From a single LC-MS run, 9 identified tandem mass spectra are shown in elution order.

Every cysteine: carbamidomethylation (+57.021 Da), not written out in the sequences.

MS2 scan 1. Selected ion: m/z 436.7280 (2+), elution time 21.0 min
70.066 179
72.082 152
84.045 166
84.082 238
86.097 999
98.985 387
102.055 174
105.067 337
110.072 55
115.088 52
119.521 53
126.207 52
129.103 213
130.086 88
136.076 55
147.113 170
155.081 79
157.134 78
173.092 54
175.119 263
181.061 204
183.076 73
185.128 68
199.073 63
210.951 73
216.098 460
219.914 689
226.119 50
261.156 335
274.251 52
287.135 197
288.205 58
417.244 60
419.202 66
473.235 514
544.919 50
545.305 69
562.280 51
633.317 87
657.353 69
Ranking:
#1 SQALPDNK - 99%
Mods: none
Peak assignments:
147.113  y1
261.156  y2
473.235  y4
657.353  y6
216.098  b2
287.135  b3
129.103  y1-H2O
130.086  y1-NH3
199.073  b2-NH3
157.134  int AL-CO
185.128  int AL
70.066  imm(P)
84.045  imm(Q-NH3)
84.082  imm(K-NH3)
86.097  imm(L/I)

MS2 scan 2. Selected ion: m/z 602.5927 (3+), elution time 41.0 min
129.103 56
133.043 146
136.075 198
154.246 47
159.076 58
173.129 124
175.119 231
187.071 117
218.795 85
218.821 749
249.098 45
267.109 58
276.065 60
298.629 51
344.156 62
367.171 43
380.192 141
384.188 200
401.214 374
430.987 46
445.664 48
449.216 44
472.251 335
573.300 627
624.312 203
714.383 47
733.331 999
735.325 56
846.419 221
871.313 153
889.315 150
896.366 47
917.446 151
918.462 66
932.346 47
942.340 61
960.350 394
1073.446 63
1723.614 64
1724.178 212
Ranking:
#1 EHLSM[Oxidation]CDALCTAPER - 99%
Mods: oxidation on M5
Peak assignments:
175.119  y1
401.214  y3
472.251  y4
573.300  y5
733.331  y6
367.171  y6 2+
846.419  y7
917.446  y8
267.109  b2
380.192  b3
889.315  b7
960.350  b8
1073.446  b9
384.188  y3-NH3
249.098  b2-H2O
449.216  b4-H2O
298.629  b5-H2O 2+
871.313  b7-H2O
942.340  b8-H2O
159.076  int DA-CO
187.071  int DA
276.065  int CD
133.043  imm(C(cam))

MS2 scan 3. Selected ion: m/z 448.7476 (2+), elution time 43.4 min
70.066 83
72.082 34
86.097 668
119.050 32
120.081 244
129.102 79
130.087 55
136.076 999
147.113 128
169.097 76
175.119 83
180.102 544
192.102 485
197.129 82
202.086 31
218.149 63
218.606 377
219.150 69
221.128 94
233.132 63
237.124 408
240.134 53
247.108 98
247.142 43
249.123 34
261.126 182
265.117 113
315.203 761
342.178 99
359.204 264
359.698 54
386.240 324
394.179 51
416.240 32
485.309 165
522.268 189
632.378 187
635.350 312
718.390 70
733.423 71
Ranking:
#1 YTFVAPAK - 99%
Mods: none
Peak assignments:
147.113  y1
218.149  y2
315.203  y3
386.240  y4
485.309  y5
632.378  y6
733.423  y7
265.117  b2
129.102  y1-H2O
130.087  y1-NH3
247.108  b2-H2O
394.179  b3-H2O
237.124  a2
169.097  int AP
219.150  int FV-CO
221.128  int TF-CO
240.134  int APA
247.142  int FV
249.123  int TF
70.066  imm(P)
72.082  imm(V)
120.081  imm(F)
136.076  imm(Y)

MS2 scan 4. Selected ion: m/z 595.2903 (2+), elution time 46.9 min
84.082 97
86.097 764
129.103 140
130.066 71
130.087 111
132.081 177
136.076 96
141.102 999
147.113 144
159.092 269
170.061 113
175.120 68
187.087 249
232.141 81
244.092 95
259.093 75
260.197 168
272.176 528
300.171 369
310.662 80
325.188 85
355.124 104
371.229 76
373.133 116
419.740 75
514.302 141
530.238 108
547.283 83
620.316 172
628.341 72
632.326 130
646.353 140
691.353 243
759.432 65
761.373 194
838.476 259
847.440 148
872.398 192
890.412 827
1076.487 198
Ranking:
#1 LWEENEELK - 99%
Mods: none
Peak assignments:
147.113  y1
260.197  y2
632.326  y5
761.373  y6
890.412  y7
1076.487  y8
300.171  b2
129.103  y1-H2O
130.087  y1-NH3
371.229  y3-H2O
872.398  y7-H2O
530.238  y8-NH3 2+
272.176  a2
244.092  int EN
259.093  int EE
355.124  int EEN-H2O
373.133  int EEN
84.082  imm(K-NH3)
86.097  imm(L/I)
159.092  imm(W)

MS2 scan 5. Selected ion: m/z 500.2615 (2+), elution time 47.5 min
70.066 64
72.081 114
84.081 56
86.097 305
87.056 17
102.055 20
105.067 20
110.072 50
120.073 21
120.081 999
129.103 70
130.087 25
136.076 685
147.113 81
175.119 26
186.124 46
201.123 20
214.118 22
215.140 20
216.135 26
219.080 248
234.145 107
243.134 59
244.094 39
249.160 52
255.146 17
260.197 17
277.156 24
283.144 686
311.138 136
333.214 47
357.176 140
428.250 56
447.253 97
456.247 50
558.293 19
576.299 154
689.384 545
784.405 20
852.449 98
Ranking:
#1 FYLENVSK - 99%
Mods: none
Peak assignments:
147.113  y1
234.145  y2
333.214  y3
447.253  y4
576.299  y5
689.384  y6
852.449  y7
311.138  b2
129.103  y1-H2O
130.087  y1-NH3
216.135  y2-H2O
558.293  y5-H2O
283.144  a2
186.124  int NV-CO
214.118  int NV
215.140  int LE-CO
243.134  int LE
244.094  int EN
249.160  int YL-CO
277.156  int YL
357.176  int LEN
456.247  int LENV
72.081  imm(V)
84.081  imm(K-NH3)
86.097  imm(L/I)
87.056  imm(N)
102.055  imm(E)
120.081  imm(F)
136.076  imm(Y)

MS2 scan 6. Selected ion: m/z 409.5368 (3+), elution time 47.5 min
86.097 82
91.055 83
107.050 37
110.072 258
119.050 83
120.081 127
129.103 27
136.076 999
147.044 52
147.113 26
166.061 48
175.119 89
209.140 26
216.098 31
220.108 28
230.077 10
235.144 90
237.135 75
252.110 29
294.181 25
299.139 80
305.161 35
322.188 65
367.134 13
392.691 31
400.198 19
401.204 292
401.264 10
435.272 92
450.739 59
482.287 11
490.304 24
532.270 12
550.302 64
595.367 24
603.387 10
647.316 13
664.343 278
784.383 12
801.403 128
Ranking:
#1 YYVHNDIFR - 99%
Mods: none
Peak assignments:
175.119  y1
322.188  y2
435.272  y3
550.302  y4
664.343  y5
801.403  y6
401.204  y6 2+
450.739  y7 2+
532.270  y8 2+
305.161  y2-NH3
647.316  y5-NH3
784.383  y6-NH3
392.691  y6-NH3 2+
299.139  a2
209.140  int VH-CO
230.077  int ND
237.135  int VH
252.110  int HN
367.134  int HND
400.198  int YVH
86.097  imm(L/I)
110.072  imm(H)
120.081  imm(F)
136.076  imm(Y)

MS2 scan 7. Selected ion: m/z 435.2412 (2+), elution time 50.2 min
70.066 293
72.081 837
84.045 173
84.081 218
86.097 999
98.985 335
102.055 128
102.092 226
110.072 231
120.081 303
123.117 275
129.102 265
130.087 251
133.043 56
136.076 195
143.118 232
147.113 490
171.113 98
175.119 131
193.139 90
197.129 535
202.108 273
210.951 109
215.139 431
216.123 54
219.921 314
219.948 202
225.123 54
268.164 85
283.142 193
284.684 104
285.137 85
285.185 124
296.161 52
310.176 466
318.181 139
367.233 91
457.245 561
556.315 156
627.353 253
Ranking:
#1 ELAVFYK - 99%
Mods: none
Peak assignments:
147.113  y1
310.176  y2
457.245  y3
556.315  y4
627.353  y5
129.102  y1-H2O
130.087  y1-NH3
225.123  b2-H2O
296.161  b3-H2O
102.055  a1
215.139  a2
143.118  int AV-CO
171.113  int AV
318.181  int AVF
72.081  imm(V)
84.045  imm(E-H2O)
84.081  imm(K-NH3)
86.097  imm(L/I)
120.081  imm(F)
136.076  imm(Y)

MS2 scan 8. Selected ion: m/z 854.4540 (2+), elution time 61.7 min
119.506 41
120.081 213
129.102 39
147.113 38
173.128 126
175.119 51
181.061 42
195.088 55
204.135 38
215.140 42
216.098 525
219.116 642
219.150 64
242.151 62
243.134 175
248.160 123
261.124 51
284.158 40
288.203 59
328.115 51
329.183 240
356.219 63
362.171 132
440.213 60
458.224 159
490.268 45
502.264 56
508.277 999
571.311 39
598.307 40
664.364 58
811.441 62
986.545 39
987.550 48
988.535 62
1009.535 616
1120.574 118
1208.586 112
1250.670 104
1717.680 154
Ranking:
#1 SQLELQPTFGVPYTK - 99%
Mods: none
Peak assignments:
147.113  y1
248.160  y2
508.277  y4
664.364  y6
811.441  y7
1009.535  y9
1250.670  y11
216.098  b2
329.183  b3
458.224  b4
571.311  b5
129.102  y1-H2O
490.268  y4-H2O
1120.574  y10-NH3
440.213  b4-H2O
215.140  int LE-CO
242.151  int QL
243.134  int LE
261.124  int PY
356.219  int LEL
362.171  int PYT
502.264  int PTFGV
120.081  imm(F)

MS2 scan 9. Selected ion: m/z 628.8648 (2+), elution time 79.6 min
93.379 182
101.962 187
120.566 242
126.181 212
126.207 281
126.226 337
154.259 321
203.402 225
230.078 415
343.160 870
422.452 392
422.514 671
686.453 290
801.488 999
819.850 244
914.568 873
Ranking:
#1 NDLIDVLVSLR - 90%
Mods: none
Peak assignments:
686.453  y6
801.488  y7
914.568  y8
230.078  b2
343.160  b3

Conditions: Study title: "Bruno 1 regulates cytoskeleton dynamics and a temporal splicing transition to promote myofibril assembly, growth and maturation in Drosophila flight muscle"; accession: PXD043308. The sample was prepared from Drosophila melanogaster. Sample details: material: flight muscle. Protein digestion was performed with trypsin. How were the spectra acquired? On Q Exactive HF, using HCD.